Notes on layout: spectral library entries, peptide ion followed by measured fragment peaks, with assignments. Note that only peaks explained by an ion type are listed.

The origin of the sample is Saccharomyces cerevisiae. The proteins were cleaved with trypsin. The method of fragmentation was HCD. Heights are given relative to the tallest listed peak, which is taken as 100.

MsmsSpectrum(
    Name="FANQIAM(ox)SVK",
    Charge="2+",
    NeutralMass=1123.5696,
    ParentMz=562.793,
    data=[(101.072, 4, "Q immonium"), (120.081, 100, "F immonium"), (129.103, 14, "y1-H2O"), (130.087, 10, "y1-NH3"), (147.113, 13, "y1"), (191.118, 35, "a2"), (219.114, 22, "b2"), (243.110, 13, "NQ internal"), (333.159, 7, "b3"), (333.214, 6, "y3"), (356.197, 4, "NQI internal"), (480.254, 8, "y4"), (487.291, 14, "y5-CH4SO"), (551.288, 35, "y5"), (600.378, 11, "y6-CH4SO"), (664.372, 23, "y6"), (775.407, 5, "y7-NH3"), (792.432, 9, "y7"), (842.478, 14, "y8-CH4SO"), (906.477, 17, "y8"), (913.508, 5, "y9-CH4SO"), (977.519, 7, "y9")]
)
Match probability: 99%

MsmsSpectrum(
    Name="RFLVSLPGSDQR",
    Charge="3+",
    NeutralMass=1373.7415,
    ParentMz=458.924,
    data=[(101.072, 8, "Q immonium"), (120.081, 23, "F immonium"), (127.087, 9, "PG-CO internal"), (155.083, 13, "PG internal"), (175.119, 24, "y1"), (286.154, 8, "y2-NH3"), (303.179, 82, "y2"), (330.161, 64, "y6++"), (357.143, 16, "PGSD internal"), (417.263, 22, "b3"), (505.239, 15, "y4"), (516.330, 14, "b4"), (562.260, 73, "y5"), (585.353, 60, "b5-H2O"), (603.363, 66, "b5"), (659.314, 100, "y6"), (688.454, 67, "a6"), (716.451, 25, "b6")]
)
Match probability: 99%